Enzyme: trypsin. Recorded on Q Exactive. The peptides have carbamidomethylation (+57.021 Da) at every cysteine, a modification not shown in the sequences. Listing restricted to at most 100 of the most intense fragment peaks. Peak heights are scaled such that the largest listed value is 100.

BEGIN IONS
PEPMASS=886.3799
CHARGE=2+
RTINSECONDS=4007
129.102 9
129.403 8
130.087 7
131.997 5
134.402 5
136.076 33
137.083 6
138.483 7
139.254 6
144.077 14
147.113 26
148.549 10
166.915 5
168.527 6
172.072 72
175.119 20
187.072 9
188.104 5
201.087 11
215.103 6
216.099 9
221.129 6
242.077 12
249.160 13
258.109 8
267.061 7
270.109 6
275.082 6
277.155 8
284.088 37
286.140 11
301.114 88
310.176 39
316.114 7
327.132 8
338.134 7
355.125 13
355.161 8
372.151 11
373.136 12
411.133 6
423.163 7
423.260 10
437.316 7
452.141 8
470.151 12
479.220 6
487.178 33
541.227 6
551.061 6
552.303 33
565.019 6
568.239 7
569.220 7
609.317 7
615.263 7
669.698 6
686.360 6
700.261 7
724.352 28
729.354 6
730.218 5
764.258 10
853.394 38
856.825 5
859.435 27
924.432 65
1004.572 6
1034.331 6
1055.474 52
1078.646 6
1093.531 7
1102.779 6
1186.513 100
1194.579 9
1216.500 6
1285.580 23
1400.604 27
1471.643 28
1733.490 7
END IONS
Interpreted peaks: 129.102 -> y1-H2O+ | 130.087 -> y1-NH3+ | 136.076 -> imm. Y | 144.077 -> a2+ | 147.113 -> y1+ | 172.072 -> b2+ | 187.072 -> int GE | 201.087 -> int EA | 215.103 -> int DV | 249.160 -> int IY-CO | 258.109 -> int GEA | 277.155 -> int IY | 284.088 -> b3-NH3+ | 286.140 -> int ADV | 301.114 -> b3+ | 310.176 -> y2+ | 316.114 -> int EAD | 355.125 -> b4-NH3+ | 372.151 -> b4+ | 373.136 -> int GEAD | 423.260 -> y3+ | 470.151 -> b5-NH3+ | 487.178 -> b5+ | 552.303 -> y4+ | 568.239 -> b6-H2O+ | 569.220 -> b6-NH3+ | 700.261 -> b7-NH3+ | 724.352 -> y6+ | 853.394 -> y7+ | 924.432 -> y8+ | 1055.474 -> y9+ | 1186.513 -> y10+ | 1285.580 -> y11+ | 1400.604 -> y12+ | 1471.643 -> y13+
Proposed sequence: NGEADVMMAEGDEIYK (99%)
PTMs: none
Chemical formula: C73H114N18O29S2
Mass error: +0.7 ppm
Bond coverage: 13 of 15
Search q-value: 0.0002